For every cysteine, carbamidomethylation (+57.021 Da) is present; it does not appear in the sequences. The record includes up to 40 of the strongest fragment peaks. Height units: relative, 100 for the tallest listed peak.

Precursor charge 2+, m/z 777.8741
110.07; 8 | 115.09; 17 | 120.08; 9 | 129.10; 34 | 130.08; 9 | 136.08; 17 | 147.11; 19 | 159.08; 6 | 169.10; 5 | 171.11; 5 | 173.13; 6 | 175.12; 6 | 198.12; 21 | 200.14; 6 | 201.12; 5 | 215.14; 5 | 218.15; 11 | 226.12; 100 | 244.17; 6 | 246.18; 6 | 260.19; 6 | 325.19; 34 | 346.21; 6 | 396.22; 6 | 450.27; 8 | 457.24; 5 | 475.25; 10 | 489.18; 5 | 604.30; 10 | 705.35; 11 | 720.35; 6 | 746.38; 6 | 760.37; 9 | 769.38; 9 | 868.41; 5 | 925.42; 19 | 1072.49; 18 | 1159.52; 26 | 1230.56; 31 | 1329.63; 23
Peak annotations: 147.11 = y1 +K | 218.15 = y2 +A | 346.21 = y3 +Q | 475.25 = y4 +E | 705.35 = y6 +TE | 868.41 = y7 +Y | 925.42 = y8 +G | 1072.49 = y9 +F | 1159.52 = y10 +S | 1230.56 = y11 +A | 1329.63 = y12 +V | 226.12 = b2 +PQ | 325.19 = b3 +V | 396.22 = b4 +A | 129.10 = y1-H2O | 130.08 = y1-NH3 | 200.14 = y2-H2O | 201.12 = y2-NH3 | 457.24 = y4-H2O | 720.35 = y13-H2O^2+ | 198.12 = a2 | 159.08 = int AS | 171.11 = int VA | 120.08 = Imm-F | 136.08 = Imm-Y
Possible peptides:
1) PQVASFGYTEEQAK (0.99)
Modifications: none | Formula: C69H103N17O24 | Theoretical neutral mass: 1553.7362 Da | Mass error: -1.6 ppm | Cleavages seen: 11 of 13 | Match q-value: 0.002 | Cleavage: one end was not made by the enzyme | Order not fixed by the main ion series: P1-Q2, T9-E10

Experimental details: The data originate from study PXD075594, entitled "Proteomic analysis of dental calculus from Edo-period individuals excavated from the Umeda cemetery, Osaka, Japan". For digestion, trypsin was used. The spectra come from Q Exactive Plus, and fragmentation was by HCD.